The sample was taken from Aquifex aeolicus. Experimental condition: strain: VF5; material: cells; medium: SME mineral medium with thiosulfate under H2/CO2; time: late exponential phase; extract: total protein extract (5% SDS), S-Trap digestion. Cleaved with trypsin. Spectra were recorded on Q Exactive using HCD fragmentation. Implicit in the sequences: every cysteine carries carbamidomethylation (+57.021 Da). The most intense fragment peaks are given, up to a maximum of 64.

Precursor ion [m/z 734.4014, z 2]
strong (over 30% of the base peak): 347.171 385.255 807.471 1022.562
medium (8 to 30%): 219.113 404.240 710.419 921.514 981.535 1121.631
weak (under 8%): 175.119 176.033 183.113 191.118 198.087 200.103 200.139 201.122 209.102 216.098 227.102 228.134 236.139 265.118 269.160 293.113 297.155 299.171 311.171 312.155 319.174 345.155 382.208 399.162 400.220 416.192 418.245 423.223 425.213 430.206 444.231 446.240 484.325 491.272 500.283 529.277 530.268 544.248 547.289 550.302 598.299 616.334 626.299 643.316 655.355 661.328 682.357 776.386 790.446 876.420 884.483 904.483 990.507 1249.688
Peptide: FAQVTNPPIDPIR
How sure: high
Mods: none | Elemental formula: C67H106N18O19 | Calculated monoisotopic mass: 1466.7882 Da | Matched intensity: 81% | Cleavages seen: 9 of 12 | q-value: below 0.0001 | Neutral mass: 1466.788 Da | Order not shown by the fragments: F1-A2, P8-I9, P11-I12
Fragment annotation:
807.471,y7
1022.562,y9
385.255,y3
347.171,b3
921.514,y8
1121.631,y10
710.419,y6
219.113,b2
404.240,y7²⁺
191.118,a2
446.240,b4
200.103,internal-AQ
423.223,internal-PPID
175.119,y1
200.139,internal-QV-CO
529.277,b5-H2O
418.245,a4
228.134,internal-QV
500.283,y4
216.098,internal-TN
790.446,y7-NH3
183.113,internal-VT-H2O
643.316,b6-H2O
319.174,a3
661.328,b6
299.171,internal-AQV
547.289,b5
198.087,internal-TN-H2O
201.122,internal-VT
904.483,y8-NH3
1249.688,y11
400.220,internal-AQVT